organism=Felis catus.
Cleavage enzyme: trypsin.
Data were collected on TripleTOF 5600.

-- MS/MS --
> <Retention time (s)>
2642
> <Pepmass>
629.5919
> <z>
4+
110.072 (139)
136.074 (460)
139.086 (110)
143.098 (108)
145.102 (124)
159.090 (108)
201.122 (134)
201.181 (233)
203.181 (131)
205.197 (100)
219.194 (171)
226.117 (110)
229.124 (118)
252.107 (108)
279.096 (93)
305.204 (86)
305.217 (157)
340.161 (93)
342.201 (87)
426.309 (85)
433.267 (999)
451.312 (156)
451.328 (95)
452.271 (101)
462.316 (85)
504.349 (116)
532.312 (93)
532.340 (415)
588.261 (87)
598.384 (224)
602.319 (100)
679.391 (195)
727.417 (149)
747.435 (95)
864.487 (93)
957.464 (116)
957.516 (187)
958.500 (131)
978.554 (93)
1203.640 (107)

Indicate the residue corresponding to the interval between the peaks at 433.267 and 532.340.
gap=99.073; residue=valine (V); residue mass=99.068

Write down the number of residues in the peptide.
Peptide length = 15 residues.

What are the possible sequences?
(itraq8)-QVFYDILEPQNHEFK(itraq8) 99%

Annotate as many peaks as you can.
110.072 Imm-H | 136.074 Imm-Y | 226.117 internal PQ | 252.107 internal NH | 279.096 internal YD | 340.161 internal PQN | 342.201 internal DIL | 433.267 b1 | 451.312 y1 | 504.349 a2 | 532.340 b2 | 598.384 y2 | 602.319 y7++ | 727.417 y3 | 864.487 y4 | 957.516 b5 | 1203.640 y7